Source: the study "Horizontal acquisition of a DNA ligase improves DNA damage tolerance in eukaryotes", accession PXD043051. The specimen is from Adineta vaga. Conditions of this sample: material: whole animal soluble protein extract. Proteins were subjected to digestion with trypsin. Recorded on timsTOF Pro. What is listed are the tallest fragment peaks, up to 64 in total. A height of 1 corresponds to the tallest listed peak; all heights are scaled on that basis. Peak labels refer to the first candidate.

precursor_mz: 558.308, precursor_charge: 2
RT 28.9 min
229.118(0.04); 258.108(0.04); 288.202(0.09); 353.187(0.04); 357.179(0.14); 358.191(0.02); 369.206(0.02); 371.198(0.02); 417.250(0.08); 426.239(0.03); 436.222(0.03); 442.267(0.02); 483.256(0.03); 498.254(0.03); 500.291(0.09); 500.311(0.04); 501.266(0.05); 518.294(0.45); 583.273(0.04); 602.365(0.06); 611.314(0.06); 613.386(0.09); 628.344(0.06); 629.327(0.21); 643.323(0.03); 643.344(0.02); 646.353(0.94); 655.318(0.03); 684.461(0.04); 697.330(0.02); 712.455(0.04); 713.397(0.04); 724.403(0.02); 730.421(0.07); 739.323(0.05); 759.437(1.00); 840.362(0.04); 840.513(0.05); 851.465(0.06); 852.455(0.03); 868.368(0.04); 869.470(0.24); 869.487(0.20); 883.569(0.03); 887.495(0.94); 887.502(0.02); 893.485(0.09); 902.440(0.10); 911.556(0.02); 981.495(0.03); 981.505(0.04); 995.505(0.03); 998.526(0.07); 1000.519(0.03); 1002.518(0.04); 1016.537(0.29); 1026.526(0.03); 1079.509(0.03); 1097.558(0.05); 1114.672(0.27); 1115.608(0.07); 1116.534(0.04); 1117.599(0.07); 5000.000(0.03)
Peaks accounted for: [(288.202, "y(2)"), (417.250, "y(3)"), (518.294, "y(4)"), (646.353, "y(5)"), (759.437, "y(6)"), (887.495, "y(7)"), (1016.537, "y(8)"), (229.118, "b(2)"), (357.179, "b(3)"), (501.266, "y(4)-NH3"), (628.344, "y(5)-H2O"), (629.327, "y(5)-NH3"), (869.487, "y(7)-H2O"), (998.526, "y(8)-H2O"), (1115.608, "precursor"), (258.108, "internal EQ")]
Proposed peptide: VEQLQTELR
Estimated confidence: 0.99
Competing matches: -
PTMs: none; Elemental formula: C47H82N14O17; Calculated mass: 1114.5982 Da; Explained intensity: 66%; Protein match: Micrococcal nuclease (JYZ213_LOCUS11196, A0A819QKX7); Measured neutral mass: 1114.601 Da; Residues whose order the peaks leave open: L8-R9
Likely interfering peptide: RVMLLVQAGK/2 at m/z 557.84, with b(5) 613.386, b(6) 712.455, b(7) 840.513, b(8) 911.556